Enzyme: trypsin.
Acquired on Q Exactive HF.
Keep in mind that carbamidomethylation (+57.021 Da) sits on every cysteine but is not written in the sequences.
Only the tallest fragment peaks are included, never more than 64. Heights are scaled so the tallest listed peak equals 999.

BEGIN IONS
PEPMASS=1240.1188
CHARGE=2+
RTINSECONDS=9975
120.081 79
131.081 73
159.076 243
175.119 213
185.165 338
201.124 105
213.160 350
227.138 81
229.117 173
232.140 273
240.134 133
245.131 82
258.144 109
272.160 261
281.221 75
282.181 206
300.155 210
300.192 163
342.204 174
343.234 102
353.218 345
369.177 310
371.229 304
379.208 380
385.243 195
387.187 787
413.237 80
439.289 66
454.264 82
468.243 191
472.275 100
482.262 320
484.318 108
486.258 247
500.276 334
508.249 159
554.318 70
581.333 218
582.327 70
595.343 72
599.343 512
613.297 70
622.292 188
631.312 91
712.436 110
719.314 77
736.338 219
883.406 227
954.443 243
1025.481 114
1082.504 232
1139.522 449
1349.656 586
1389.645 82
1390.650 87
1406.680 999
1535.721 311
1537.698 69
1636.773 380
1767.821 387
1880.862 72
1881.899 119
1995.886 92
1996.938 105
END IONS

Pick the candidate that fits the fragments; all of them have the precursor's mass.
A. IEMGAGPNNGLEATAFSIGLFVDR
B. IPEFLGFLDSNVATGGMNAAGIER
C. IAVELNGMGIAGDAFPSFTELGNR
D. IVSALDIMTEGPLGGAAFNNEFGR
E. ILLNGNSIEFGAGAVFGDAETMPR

Chosen: D (IVSALDIMTEGPLGGAAFNNEFGR). Matched fragment ions of the b and y series: 1 for A, 1 for B, 2 for C, 21 for D and 2 for E.

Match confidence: near certain, 99%
Explained peaks:
ion	m/z
y1	175.119
y2	232.140
y3	379.208
y4	508.249
y5	622.292
y6	736.338
y7	883.406
y8	954.443
y9	1025.481
y10	1082.504
y11	1139.522
y13	1349.656
y14	1406.680
y15	1535.721
y16	1636.773
y17	1767.821
b2	213.160
b3	300.192
b4	371.229
b5	484.318
b6	599.343
y6-NH3	719.314
y14-NH3	1389.645
b3-H2O	282.181
b4-H2O	353.218
b6-H2O	581.333
a2	185.165
a4	343.234
int(SA-CO)	131.081
int(SA)	159.076
int(LD-CO)	201.124
int(LD)	229.117
int(VSA-H2O)	240.134
int(IM)	245.131
int(VSA)	258.144
int(SAL)	272.160
int(ALD)	300.155
int(LDI)	342.204
int(SALD)	387.187
int(ALDI)	413.237
immonium F	120.081
y14-NH3 13C	1390.650